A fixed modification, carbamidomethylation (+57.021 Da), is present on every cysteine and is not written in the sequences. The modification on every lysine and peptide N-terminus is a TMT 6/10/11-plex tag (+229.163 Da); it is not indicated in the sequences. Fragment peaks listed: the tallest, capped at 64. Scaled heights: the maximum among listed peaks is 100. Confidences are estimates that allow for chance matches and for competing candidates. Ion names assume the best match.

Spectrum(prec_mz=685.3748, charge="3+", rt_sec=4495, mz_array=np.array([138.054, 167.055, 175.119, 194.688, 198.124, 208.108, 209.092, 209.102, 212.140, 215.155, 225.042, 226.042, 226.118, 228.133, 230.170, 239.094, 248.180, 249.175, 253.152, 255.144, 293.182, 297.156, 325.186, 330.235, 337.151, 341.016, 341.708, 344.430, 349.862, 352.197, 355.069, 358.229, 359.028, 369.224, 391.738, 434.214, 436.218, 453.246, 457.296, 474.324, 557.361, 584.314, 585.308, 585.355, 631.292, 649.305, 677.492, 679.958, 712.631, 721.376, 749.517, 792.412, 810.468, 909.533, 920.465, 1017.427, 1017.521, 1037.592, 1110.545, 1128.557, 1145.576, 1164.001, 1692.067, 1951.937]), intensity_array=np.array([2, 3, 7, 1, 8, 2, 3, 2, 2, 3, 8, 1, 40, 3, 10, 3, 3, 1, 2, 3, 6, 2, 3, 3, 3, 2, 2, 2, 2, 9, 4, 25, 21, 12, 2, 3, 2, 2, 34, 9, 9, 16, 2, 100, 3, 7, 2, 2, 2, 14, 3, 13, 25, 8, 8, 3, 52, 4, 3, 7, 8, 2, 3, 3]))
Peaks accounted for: y(1) = 175.12 | y(3) = 369.22 | y(5) = 584.31 | y(6) = 721.38 | y(7) = 792.41 | y(8) = 920.47 | y(9) = 1017.52 | y(10) = 1145.58 | b(1) = 358.23 | b(2) = 457.30 | b(3) = 585.36 | b(5) = 810.47 | b(6) = 909.53 | b(7) = 1037.59 | y(2)-NH3 = 255.14 | y(3)-NH3 = 352.20 | y(10)-NH3 = 1128.56 | a(1) = 330.24 | a(3) = 557.36 | internal QP-CO = 198.12 | internal AH = 209.10 | internal QP = 226.12 | internal VQ = 228.13 | internal PQA = 297.16 | internal VQP = 325.19 | internal PQAH = 434.21 | internal VQPQ = 453.25 | internal PQAHSQ = 649.31 | whole tag = 230.17
Shortlist:
* QVQPQVQPQAHSQPPR: 0.99
Chemical formula: C86[13C]4H145N28[15N]O26
Error: +0.3 ppm
Share of listed intensity explained: 79%
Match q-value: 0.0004
Measured neutral mass: 2053.103 Da
Order not shown by the fragments: P4-Q5, S12-Q13

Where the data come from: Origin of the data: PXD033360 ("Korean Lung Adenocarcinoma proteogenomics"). Sample from Homo sapiens. The sample: material: lung tissue; clinical group: never-smoker lung adenocarcinoma without EGFR or ALK alteration; extract: tryptic peptides, high-pH reversed-phase fraction, global proteome; fraction: 5. The proteins underwent trypsin digestion. Setup: Q Exactive, HCD.